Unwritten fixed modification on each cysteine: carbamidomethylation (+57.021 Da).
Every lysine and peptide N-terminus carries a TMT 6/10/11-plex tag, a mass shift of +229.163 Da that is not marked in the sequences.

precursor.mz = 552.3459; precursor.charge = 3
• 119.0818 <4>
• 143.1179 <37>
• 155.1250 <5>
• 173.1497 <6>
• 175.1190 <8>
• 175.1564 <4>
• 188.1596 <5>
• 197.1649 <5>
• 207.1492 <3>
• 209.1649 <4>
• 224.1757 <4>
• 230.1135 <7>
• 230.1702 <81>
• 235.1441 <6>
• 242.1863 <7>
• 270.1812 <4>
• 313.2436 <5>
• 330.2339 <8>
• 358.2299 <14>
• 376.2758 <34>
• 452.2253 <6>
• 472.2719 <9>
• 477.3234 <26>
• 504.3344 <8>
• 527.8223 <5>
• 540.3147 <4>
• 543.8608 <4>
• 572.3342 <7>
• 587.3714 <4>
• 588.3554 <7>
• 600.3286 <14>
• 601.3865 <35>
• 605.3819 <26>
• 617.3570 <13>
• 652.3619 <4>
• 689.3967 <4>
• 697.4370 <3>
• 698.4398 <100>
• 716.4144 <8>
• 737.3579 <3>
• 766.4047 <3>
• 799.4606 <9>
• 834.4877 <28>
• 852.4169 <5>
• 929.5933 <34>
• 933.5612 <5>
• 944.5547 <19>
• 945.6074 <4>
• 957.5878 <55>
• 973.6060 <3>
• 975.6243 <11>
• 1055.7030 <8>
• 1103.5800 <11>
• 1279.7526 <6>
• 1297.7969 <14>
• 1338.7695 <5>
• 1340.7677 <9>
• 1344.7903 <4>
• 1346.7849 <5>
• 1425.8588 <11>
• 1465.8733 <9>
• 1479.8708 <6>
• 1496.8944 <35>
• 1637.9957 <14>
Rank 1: QNQKPPQK
Est. probability: 0.99
Modifications: only the fixed ones | Formula: C65[13C]12H130N17[15N]3O19 | Mass error: +1.4 ppm | Backbone bonds with an ion: 7 of 7 | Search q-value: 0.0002 | Observed mass: 1654.016 Da
Peak identities: y1 +K (376.28); y2 +Q (504.33); y3 +P (601.39); y4 +P (698.44); y5 +K (1055.70); y7 +NQ (1297.80); b1 +Q (358.23); b2 +N (472.27); b3 +Q (600.33); b4 +K (957.59); b5++ +P (527.82); b7 +PQ (1279.75); a1 (330.23); a3 (572.33); a4 (929.59); tag ion (230.17)

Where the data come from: Sample: Staphylococcus aureus. Two-dimensional thermal proteome profiling (temperature and ticagrelor concentration) was used to find proteins whose stability or abundance changes when Staphylococcus aureus lysate or live cells are exposed to the antiplatelet drug ticagrelor. This was part of a study of drug combinations in Gram-positive bacteria, where ticagrelor synergised with cationic antibiotics. Conditions of this sample: tmt mix: ticagrelor doses and temperatures (2D thermal proteome profiling). Proteins were proteolysed with trypsin. Source instrument: Q Exactive.